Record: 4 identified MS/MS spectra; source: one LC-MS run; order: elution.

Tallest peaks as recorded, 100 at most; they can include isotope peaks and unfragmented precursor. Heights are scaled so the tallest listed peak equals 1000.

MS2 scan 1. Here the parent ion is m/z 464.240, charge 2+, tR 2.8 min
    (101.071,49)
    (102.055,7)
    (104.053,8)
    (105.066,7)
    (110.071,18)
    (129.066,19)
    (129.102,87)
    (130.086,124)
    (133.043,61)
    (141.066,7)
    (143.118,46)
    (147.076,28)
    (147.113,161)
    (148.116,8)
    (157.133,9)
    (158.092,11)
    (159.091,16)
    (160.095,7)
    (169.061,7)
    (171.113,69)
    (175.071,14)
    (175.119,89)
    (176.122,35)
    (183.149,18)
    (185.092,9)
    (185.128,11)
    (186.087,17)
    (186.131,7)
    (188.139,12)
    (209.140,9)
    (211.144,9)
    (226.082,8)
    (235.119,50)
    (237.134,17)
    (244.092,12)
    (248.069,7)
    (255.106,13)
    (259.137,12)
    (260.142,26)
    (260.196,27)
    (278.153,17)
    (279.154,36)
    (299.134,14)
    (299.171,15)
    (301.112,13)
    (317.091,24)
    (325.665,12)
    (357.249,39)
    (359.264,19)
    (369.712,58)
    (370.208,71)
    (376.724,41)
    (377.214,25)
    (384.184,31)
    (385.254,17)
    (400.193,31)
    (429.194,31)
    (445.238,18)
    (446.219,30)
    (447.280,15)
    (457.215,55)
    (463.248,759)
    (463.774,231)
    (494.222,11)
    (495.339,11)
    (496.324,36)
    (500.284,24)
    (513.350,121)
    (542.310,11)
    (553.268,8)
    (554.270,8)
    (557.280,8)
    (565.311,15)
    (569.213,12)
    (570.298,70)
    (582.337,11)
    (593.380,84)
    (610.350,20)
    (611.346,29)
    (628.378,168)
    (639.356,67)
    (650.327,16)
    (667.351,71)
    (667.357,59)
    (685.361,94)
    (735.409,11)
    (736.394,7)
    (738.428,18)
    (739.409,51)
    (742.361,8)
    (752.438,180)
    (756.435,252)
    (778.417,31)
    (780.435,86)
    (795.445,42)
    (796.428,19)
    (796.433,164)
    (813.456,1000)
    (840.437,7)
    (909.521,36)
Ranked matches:
#1 SSC(cam)PHVLK [90%]
Modifications: carbamidomethylation on C3 | Matched intensity: 13% | Cleavages seen: 7 of 7
Ion assignments:
110.071: H immonium
129.102: y1-H2O+
130.086: y1-NH3+
133.043: C(cam) immonium
147.076: a2+
147.113: y1+
148.116: y1+ isotope
175.071: b2+
260.196: y2+
317.091: b3-H2O+
359.264: y3+
496.324: y4+
569.213: b5+
593.380: y5+
840.437: y7+

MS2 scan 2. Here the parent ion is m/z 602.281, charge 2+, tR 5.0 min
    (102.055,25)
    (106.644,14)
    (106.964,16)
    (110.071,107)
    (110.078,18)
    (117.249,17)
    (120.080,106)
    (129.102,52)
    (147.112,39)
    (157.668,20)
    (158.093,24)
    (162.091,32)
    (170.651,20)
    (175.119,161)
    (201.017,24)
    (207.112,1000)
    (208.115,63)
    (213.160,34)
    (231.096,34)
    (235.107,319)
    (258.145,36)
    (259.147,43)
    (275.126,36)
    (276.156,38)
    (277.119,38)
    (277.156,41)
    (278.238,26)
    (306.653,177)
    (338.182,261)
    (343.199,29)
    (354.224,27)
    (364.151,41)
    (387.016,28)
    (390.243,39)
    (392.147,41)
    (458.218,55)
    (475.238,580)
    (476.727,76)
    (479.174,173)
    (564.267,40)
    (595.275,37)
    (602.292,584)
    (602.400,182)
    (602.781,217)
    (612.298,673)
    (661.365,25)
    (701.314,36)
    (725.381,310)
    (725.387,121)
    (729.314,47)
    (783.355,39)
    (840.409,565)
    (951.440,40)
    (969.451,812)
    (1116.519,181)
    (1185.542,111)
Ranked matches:
#1 SFEDIHHYR [99%]
Modifications: none | Matched intensity: 72% | Cleavages seen: 8 of 8
Ion assignments:
102.055: E immonium
110.071: H immonium
120.080: F immonium
158.093: y1-NH3+
175.119: y1+
207.112: a2+
208.115: a2+ isotope
235.107: b2+
275.126: internal HH
277.119: internal FE
306.653: y4++
338.182: y2+
364.151: b3+
392.147: internal FED
458.218: y3-NH3+
475.238: y3+
479.174: b4+
595.275: y4-NH3+
612.298: y4+
725.387: y5+
729.314: b6+
840.409: y6+
951.440: y7-H2O+
969.451: y7+
1116.519: y8+

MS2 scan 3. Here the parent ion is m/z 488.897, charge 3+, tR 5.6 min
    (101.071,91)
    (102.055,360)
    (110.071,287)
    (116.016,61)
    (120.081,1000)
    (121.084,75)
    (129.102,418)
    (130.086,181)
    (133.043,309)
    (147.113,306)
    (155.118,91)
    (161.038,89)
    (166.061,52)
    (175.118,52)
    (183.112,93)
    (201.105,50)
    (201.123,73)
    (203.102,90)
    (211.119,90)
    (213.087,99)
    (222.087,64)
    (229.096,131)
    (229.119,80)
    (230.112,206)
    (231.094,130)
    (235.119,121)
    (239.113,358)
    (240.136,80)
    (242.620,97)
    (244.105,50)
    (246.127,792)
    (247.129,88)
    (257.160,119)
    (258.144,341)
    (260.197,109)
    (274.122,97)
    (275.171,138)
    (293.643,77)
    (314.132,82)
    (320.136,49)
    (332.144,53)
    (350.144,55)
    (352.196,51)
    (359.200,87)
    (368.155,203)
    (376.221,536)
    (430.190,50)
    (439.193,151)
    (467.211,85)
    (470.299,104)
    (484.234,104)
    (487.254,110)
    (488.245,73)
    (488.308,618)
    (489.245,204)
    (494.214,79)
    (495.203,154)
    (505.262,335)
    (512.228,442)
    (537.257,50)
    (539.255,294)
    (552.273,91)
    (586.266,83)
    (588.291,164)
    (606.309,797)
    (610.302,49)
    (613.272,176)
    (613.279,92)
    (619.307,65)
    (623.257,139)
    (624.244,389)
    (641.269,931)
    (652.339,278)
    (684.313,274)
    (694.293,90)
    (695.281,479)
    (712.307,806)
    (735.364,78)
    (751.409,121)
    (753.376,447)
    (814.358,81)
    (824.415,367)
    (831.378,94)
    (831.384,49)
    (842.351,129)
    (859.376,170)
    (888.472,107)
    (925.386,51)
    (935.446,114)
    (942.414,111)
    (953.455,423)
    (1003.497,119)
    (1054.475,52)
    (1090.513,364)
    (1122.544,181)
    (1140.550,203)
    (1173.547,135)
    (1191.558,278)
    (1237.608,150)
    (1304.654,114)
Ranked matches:
#1 C(cam)LTHEAFTETQK [99%]
Modifications: carbamidomethylation on C1 | Matched intensity: 68% | Cleavages seen: 11 of 11
Ion assignments:
101.071: Q immonium
102.055: E immonium
110.071: H immonium
120.081: F immonium
121.084: F immonium isotope
129.102: y1-H2O+
130.086: y1-NH3+
133.043: a1+
147.113: y1+
211.119: internal TH-CO
230.112: internal TQ
239.113: internal TH
246.127: a2+
247.129: a2+ isotope
257.160: y2-H2O+
258.144: y2-NH3+
274.122: b2+
275.171: y2+
314.132: internal TET-H2O
332.144: internal TET
350.144: internal THE-H2O
352.196: internal LTH
368.155: internal THE
376.221: y3+
430.190: b7++
439.193: internal THEA
484.234: a4+
487.254: y4-H2O+
494.214: b4-H2O+
505.262: y4+
512.228: b4+
606.309: y5+
613.272: a5+
623.257: b5-H2O+
641.269: b5+
684.313: a6+
694.293: b6-H2O+
712.307: b6+
735.364: y6-H2O+
753.376: y6+
824.415: y7+
831.384: a7+
859.376: b7+
935.446: y8-H2O+
942.414: b8-H2O+
953.455: y8+
1090.513: y9+
1173.547: y10-H2O+
1191.558: y10+
1304.654: y11+

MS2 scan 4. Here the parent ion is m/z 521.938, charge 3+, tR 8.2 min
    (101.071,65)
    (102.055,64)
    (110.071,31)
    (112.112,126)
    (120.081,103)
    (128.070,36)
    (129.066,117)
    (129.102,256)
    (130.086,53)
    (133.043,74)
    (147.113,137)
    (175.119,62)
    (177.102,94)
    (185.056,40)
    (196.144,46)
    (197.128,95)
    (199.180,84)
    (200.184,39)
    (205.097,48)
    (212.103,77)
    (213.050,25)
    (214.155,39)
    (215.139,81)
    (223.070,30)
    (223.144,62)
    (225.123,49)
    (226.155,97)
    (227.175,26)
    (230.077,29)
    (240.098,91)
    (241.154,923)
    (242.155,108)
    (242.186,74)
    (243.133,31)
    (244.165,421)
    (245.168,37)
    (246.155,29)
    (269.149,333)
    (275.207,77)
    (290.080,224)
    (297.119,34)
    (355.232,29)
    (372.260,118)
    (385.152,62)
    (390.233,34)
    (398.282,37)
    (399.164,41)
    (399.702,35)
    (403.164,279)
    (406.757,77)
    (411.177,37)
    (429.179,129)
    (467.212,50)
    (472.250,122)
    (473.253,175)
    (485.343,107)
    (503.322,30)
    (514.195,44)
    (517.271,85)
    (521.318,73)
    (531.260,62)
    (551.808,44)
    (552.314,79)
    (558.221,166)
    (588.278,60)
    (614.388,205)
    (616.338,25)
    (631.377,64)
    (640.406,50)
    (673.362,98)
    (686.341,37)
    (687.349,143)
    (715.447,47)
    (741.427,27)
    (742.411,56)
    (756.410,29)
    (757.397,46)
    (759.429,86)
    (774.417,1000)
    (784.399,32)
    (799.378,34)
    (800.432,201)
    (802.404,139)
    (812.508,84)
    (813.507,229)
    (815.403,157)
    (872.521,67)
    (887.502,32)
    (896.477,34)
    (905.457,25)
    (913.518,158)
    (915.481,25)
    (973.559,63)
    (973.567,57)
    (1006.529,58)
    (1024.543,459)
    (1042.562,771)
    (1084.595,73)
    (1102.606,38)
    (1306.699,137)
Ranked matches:
#1 EQGFETLQQIDKK [90%]
Modifications: none | Matched intensity: 14% | Cleavages seen: 10 of 12
Ion assignments:
101.071: Q immonium
102.055: a1+
120.081: F immonium
129.102: y1-H2O+
130.086: y1-NH3+
147.113: y1+
240.098: b2-H2O+
275.207: y2+
297.119: b3-H2O+
390.233: y3+
503.322: y4+
551.808: y9++
616.338: y10-H2O++
631.377: y5+
741.427: y6-H2O+
742.411: y6-NH3+
759.429: y6+
872.521: y7+
973.567: y8+
1084.595: y9-H2O+
1102.606: y9+
1306.699: y11+

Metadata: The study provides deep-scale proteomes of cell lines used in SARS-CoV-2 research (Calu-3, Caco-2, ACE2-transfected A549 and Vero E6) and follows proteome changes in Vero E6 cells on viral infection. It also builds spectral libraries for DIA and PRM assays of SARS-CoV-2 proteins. The proteins had been digested by trypsin. Acquired on Orbitrap Fusion Lumos.